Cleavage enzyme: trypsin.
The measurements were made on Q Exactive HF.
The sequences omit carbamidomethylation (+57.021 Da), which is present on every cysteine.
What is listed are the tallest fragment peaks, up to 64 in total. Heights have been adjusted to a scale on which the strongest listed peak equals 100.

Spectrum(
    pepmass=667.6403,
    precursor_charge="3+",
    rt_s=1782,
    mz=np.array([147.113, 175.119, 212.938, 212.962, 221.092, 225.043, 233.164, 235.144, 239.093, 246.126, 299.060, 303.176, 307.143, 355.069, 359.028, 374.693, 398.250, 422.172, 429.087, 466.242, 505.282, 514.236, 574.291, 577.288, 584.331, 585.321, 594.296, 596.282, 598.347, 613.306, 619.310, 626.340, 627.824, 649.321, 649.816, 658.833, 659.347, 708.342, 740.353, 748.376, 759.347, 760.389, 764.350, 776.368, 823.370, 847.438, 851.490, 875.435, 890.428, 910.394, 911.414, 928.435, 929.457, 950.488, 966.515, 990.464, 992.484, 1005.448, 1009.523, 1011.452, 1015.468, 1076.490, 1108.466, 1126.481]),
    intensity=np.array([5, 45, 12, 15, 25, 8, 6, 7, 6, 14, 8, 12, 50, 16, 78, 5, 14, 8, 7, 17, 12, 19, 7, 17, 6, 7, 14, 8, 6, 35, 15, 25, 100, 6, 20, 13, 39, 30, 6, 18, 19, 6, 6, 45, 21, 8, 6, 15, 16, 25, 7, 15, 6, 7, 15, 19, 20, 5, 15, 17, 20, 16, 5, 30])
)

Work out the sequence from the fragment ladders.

Taking the precursor at m/z 667.6403 with its charge of 3+, we get a neutral mass of 1999.899 Da.

y-ion ladder, read starting at the C-terminus, from H2O plus a proton (19.018):
y1 175.119: +156.101 = R
y2 303.176: +128.057 = Q
y3 466.242: +163.066 = Y
y4 594.296: +128.054 = Q
y5 708.342: +114.046 = N
y6 823.370: +115.028 = D
y7 910.394: +87.024 = S
y8 1011.452: +101.058 = T
y9 1126.481: +115.029 = D
From: last y ion; to: whole peptide (MH+); difference: 874.43 = residues left unassigned

The b-ion series, read from the N-terminus, with a start of 1.007 (one proton):
b ion 514.236: +513.229 = residues left unassigned
b ion 613.306: +99.070 = V
b ion 776.368: +163.062 = Y
b ion 875.435: +99.067 = V
b ion 990.464: +115.029 = D

These singly charged ions give only part of the sequence: [gap 513.229]VYVDTSDNQYQR.

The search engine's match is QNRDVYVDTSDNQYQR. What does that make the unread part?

513.229 = QNRD (calculated 513.230)
The whole peptide comes to 1999.898 Da, against 1999.899 measured.

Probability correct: 99%
Peak assignments:
mz,ion
175.12,y1+
776.37,b6+
613.31,b5+
1126.48,y9+
708.34,y5+
910.39,y7+
823.37,y6+
990.46,b8+
514.24,b4+
759.35,b6-NH3+
748.38,a6+
1011.45,y8+
466.24,y3+
875.44,b7+
594.30,y4+
303.18,y2+
596.28,b5-NH3+
847.44,a7+
1108.47,y9-H2O+